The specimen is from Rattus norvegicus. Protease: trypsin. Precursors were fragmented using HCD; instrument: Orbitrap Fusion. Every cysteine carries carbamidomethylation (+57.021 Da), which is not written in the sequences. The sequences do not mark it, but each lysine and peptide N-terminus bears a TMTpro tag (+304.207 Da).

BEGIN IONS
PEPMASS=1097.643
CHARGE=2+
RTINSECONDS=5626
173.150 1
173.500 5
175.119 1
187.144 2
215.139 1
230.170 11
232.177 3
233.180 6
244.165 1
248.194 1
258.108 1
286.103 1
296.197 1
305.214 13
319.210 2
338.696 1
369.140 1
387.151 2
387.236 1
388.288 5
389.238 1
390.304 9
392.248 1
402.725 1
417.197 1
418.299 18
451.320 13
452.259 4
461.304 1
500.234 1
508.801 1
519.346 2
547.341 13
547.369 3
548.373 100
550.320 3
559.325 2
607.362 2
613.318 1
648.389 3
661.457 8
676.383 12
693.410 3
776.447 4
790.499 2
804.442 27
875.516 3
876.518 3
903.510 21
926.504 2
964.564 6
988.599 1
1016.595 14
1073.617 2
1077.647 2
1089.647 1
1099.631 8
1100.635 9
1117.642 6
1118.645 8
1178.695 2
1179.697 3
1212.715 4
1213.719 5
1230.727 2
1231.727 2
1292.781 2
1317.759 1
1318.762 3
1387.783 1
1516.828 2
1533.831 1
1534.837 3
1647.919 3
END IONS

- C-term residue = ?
  Lysine, symbol K.

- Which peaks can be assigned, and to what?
  451.320 is y1+ +K | 548.373 is y2+ +P | 661.457 is y3+ +I | 790.499 is y4+ +E | 964.564 is y6+ +SS | 1077.647 is y7+ +I | 1178.695 is y8+ +T | 418.299 is b1+ +L | 547.341 is b2+ +E | 676.383 is b3+ +E | 804.442 is b4+ +Q | 903.510 is b5+ +V | 1016.595 is b6+ +L | 1117.642 is b7+ +T | 1230.727 is b8+ +I | 1317.759 is b9+ +S | 1533.831 is b11+ +SE | 1099.631 is b7-H2O+ | 1212.715 is b8-H2O+ | 390.304 is a1+ | 519.346 is a2+ | 648.389 is a3+ | 776.447 is a4+ | 875.516 is a5+ | 988.599 is a6+ | 1089.647 is a7+ | 187.144 is int. LT-CO | 215.139 is int. LT | 258.108 is int. EQ | 369.140 is int. EEQ-H2O | 387.151 is int. EEQ | 417.197 is int. ISSE | 305.214 is tag ion | 876.518 is a5+ 13C | 1100.635 is b7-H2O+ 13C | 1118.645 is b7+ 13C | 1213.719 is b8-H2O+ 13C

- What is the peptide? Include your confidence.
  LEEQVLTISSEIPK (99%)

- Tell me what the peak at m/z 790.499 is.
  The peak at m/z 790.499 comes from y4+, that is, the last 4 residues (EIPK), charge 1+.

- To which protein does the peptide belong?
  RAD50-interacting protein 1 (Rint1, A0A8I5ZVY6), residues 88 to 101 (other genes whose proteins hold it: 1).